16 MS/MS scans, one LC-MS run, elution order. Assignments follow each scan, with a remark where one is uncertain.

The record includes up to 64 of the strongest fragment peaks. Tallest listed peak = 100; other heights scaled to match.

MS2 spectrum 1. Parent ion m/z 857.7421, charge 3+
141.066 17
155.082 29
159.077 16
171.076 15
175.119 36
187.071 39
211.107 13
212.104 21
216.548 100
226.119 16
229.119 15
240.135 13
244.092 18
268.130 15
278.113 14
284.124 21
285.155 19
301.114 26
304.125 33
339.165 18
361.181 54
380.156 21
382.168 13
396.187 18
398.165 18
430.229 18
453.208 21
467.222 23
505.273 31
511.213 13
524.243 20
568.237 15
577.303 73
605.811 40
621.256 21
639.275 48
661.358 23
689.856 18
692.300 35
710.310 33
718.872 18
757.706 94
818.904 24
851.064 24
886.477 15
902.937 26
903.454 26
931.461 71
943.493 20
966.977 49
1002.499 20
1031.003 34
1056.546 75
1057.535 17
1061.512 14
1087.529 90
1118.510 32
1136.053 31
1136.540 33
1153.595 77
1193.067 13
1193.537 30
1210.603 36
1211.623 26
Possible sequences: no reliable match

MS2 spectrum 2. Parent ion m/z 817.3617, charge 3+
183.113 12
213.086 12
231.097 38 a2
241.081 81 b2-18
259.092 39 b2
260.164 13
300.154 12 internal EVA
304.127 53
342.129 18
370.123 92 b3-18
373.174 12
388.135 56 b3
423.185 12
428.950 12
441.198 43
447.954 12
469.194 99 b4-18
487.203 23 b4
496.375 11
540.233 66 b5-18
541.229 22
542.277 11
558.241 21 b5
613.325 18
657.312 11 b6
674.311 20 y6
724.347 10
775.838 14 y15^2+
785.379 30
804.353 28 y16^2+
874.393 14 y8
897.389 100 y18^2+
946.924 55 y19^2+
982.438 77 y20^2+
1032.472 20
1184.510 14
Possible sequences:
- EEEVAVGEGPGPRGD[Dehydrated]DAETGPRED [very low, 20%]
- EEEVAVGEGPGPRGDD[Dehydrated]AETGPRED [very low, 20%]
The peaks do not settle the modification site.

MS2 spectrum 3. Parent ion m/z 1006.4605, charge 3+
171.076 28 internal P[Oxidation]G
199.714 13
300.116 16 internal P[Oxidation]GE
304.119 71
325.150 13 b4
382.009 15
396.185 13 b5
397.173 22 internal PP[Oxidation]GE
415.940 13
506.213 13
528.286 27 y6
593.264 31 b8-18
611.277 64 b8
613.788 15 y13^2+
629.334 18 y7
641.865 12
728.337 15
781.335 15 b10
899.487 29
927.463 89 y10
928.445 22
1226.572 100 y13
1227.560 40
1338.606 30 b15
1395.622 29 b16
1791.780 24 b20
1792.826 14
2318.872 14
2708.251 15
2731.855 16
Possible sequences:
- GPP[Oxidation]GASGAP[Oxidation]GPQGFQGPP[Oxidation]GEP[Oxidation]GEP[Oxidation]GQTGPAGAR [very low, 25%]
- GP[Oxidation]PGASGAP[Oxidation]GPQGFQGPP[Oxidation]GEP[Oxidation]GEP[Oxidation]GQTGPAGAR [very low, 10%]
The peaks do not settle the modification site.

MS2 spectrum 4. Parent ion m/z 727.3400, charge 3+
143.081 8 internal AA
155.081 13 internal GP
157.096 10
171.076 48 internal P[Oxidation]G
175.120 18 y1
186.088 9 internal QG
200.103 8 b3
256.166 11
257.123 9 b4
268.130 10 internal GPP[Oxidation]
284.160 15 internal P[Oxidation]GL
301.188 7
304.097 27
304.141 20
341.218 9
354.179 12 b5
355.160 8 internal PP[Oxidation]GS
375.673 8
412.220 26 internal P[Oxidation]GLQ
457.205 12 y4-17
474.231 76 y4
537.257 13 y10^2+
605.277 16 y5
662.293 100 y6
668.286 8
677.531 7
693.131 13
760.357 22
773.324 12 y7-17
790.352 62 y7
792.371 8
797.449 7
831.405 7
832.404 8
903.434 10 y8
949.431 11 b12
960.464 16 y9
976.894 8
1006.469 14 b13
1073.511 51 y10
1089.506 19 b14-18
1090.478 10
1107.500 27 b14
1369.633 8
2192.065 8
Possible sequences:
- GAAGPP[Oxidation]GPP[Oxidation]GSAGTP[Oxidation]GLQGMP[Oxidation]GER [medium, 65%]

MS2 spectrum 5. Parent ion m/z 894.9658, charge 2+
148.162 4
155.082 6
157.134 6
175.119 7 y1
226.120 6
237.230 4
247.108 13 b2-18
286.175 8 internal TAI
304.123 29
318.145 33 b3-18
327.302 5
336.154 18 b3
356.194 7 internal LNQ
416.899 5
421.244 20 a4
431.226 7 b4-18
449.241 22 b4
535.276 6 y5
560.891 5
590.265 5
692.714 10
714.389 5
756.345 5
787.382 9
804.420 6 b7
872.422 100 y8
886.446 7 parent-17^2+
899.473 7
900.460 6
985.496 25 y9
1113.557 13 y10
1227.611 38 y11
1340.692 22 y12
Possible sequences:
- YTAILNQIP[Oxidation]SHSSSVR [medium, 65%]
- YTAILNQIPSH[Oxidation]SSSVR [very low, 5%]
The peaks do not settle the modification site.

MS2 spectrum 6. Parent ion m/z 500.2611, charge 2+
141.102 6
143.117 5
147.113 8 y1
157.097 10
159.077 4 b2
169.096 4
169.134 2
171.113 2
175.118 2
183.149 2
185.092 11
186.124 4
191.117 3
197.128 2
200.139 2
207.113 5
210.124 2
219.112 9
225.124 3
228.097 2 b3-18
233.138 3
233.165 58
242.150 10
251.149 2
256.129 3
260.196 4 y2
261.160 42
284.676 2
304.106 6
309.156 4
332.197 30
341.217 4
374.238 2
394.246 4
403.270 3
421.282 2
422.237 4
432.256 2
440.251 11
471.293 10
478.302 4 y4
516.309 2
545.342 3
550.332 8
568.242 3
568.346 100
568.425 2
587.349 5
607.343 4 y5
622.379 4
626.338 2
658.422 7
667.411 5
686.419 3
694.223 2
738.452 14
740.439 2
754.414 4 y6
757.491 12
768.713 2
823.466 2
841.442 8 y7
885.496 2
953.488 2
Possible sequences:
- GTSFEFALK [fairly high, 90%]
Calculated mass: 998.5073 Da; Termini: one end was not made by the enzyme; Stretches of unproven order: G1-T2, F6-A7

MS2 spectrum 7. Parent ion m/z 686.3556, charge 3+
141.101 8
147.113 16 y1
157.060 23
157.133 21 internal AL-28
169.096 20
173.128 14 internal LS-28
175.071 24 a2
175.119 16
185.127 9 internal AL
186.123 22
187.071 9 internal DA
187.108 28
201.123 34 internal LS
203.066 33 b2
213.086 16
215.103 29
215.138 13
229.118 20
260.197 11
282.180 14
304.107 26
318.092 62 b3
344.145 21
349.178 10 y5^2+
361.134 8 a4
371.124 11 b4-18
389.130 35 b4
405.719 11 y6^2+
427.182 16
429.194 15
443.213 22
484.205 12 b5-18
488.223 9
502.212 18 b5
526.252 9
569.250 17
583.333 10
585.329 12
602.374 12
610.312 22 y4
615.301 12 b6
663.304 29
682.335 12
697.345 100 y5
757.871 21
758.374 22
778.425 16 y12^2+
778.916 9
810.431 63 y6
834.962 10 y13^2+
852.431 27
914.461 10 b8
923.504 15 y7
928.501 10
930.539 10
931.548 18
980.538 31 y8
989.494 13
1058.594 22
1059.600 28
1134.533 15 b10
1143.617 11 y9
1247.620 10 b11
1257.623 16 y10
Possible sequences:
- SDDALLK[Carbamidomethyl]NYGLLSC[Carbamidomethyl]FRK [medium, 75%]

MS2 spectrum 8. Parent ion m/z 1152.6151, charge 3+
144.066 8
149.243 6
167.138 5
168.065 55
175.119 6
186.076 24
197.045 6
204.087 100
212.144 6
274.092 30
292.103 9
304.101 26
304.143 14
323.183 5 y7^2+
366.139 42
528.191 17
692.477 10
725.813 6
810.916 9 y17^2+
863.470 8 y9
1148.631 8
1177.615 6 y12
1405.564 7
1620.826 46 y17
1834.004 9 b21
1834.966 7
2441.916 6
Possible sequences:
- KPPPGSLAVTTVGATAAGSGLPTGSTSNIFAATGATPK isolated at M+2 [low, 60%]

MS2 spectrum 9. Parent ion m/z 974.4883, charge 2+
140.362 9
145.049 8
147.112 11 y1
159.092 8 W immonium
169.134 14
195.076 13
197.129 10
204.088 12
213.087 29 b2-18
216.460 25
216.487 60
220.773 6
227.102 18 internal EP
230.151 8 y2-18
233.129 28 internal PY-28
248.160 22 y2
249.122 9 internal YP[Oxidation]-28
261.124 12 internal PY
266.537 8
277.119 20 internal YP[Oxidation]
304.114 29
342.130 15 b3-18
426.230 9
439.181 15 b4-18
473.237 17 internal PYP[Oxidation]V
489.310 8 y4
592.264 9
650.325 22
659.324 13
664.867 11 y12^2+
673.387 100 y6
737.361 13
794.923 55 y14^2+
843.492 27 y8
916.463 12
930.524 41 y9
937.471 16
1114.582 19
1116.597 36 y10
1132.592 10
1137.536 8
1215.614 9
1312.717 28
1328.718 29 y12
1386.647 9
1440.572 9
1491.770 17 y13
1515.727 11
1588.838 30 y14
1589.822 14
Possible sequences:
- ETEPYP[Oxidation]VWSGLPSLQTK [low, 60%]
- ETEPYPVW[Oxidation]SGLPSLQTK [very low, 15%]
The peaks do not settle the modification site.

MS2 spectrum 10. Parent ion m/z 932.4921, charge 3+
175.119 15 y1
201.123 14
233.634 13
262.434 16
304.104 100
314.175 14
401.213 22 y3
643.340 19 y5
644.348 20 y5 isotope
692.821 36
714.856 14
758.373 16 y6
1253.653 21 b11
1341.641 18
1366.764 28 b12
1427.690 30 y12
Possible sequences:
- RLVVLDEELEGISPDELKDELPER isolated at M+2 [fairly high, 90%]
Calculated mass: 2792.4444 Da; Stretches of unproven order: R1-G11, S13-K18, E20-L21, P22-E23

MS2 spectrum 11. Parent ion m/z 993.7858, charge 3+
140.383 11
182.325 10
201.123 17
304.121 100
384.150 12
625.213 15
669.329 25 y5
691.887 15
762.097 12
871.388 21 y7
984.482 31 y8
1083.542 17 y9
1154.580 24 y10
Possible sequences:
- DGSEASFEWSSERQDIAVISDSYFPR isolated at M+1 [low, 60%]

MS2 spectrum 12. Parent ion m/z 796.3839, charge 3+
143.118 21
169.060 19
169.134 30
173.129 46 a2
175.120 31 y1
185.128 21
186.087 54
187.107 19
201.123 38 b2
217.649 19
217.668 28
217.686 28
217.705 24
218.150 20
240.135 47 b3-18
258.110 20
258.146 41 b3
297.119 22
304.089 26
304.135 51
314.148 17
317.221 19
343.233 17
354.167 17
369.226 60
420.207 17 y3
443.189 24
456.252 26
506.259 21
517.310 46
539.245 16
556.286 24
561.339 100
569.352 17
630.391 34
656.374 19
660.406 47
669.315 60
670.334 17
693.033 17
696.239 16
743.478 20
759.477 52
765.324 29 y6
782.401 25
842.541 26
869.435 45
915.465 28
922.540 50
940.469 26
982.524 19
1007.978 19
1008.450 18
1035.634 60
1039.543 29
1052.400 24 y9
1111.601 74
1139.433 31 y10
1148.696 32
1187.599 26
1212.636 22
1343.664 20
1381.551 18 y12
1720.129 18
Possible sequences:
- LSGLANVVLHELSGDDTDENMR isolated at M+2 [fairly high, 85%]
Calculated mass: 2384.1278 Da; Stretches of unproven order: L1-S2, L4-H10, E11-L12, G14-D16, T17-E19, N20-M21

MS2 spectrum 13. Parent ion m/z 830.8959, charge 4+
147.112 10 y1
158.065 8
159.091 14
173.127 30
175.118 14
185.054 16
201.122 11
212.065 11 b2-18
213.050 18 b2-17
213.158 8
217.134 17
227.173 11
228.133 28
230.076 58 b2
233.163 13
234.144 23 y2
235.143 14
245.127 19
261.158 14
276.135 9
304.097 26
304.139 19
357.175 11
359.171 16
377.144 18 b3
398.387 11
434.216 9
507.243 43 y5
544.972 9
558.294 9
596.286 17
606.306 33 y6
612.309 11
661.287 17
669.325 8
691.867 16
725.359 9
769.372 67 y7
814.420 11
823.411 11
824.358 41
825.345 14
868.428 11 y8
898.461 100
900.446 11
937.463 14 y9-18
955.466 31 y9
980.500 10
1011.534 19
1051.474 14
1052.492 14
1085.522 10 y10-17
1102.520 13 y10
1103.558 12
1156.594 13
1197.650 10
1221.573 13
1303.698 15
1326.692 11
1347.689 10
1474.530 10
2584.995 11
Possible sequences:
- DNFQDTLQVVTSHYHTSPFFSVYVSADSK isolated at M+1 [fairly high, 90%]
Calculated mass: 3318.5469 Da; Stretches of unproven order: D1-N2, Q4-F19, S25-D27

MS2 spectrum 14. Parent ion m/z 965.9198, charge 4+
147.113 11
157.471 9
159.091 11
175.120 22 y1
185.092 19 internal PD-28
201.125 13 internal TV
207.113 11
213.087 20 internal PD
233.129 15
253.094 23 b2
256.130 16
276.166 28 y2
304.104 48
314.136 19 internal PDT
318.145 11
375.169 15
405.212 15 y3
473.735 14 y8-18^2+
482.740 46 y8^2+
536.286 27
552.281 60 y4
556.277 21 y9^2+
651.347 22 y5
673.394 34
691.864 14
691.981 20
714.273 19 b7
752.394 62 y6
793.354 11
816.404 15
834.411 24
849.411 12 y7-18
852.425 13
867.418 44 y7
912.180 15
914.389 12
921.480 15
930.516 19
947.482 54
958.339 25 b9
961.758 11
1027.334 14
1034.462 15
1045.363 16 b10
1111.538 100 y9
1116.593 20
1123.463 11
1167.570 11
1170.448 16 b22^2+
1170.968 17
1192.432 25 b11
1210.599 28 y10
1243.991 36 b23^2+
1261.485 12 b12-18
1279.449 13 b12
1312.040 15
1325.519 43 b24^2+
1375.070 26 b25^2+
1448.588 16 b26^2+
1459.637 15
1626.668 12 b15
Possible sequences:
- HDGTESSEDSFSFTVTDGSHTDFYVFPDTVFETR isolated at M+1 [high, 99%]
Calculated mass: 3858.6445 Da; Stretches of unproven order: H1-D2, G3-S7, E8-D9, F13-V15, T16-D22

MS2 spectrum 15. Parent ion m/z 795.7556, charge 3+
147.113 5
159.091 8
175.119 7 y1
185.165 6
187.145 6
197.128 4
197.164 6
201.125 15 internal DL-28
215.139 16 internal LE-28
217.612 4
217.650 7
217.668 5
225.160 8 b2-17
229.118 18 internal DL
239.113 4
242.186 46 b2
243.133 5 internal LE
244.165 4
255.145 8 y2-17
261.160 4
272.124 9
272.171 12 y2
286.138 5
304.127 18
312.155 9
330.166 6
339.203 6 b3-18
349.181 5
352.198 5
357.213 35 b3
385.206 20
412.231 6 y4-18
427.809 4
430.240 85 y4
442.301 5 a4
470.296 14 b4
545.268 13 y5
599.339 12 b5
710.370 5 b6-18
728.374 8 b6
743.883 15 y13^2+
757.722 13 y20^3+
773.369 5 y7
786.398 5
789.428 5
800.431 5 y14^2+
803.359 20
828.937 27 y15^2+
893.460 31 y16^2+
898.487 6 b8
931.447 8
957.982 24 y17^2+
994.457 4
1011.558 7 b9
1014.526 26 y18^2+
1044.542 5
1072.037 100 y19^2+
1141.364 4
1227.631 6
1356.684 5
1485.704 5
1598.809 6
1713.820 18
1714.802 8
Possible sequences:
- LKDLEEGILALMREVEDGTPR isolated at M+1 [high, 99%]
Calculated mass: 2383.2417 Da; Stretches of unproven order: A10-E14, V15-E16, G18-T19

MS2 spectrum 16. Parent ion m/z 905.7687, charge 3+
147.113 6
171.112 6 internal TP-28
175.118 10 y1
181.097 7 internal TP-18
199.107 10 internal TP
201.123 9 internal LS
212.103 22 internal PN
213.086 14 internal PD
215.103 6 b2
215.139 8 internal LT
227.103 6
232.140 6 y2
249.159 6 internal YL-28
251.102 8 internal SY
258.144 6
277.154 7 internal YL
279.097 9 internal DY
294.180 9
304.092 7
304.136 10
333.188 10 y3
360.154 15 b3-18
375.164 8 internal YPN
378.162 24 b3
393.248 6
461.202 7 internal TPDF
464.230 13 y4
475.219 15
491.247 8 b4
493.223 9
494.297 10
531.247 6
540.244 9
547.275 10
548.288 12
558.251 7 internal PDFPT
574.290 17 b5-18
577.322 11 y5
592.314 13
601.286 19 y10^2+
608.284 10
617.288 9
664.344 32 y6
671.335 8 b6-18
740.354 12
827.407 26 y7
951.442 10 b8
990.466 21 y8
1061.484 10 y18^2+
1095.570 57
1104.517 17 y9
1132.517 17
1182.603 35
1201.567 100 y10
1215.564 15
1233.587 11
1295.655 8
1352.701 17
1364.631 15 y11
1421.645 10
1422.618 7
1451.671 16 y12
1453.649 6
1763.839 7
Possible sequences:
- VDYLTPDFPTLSYPNYYSLMTGR isolated at M+2 [high, 99%]
Calculated mass: 2712.2782 Da; Stretches of unproven order: V1-D2, P6-F8, P9-L11

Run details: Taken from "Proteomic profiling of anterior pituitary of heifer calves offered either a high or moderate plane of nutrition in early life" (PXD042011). Sample organism: Bos taurus. Digestion protease: trypsin. Fragmentation was carried out by HCD, with Q Exactive HF as the instrument.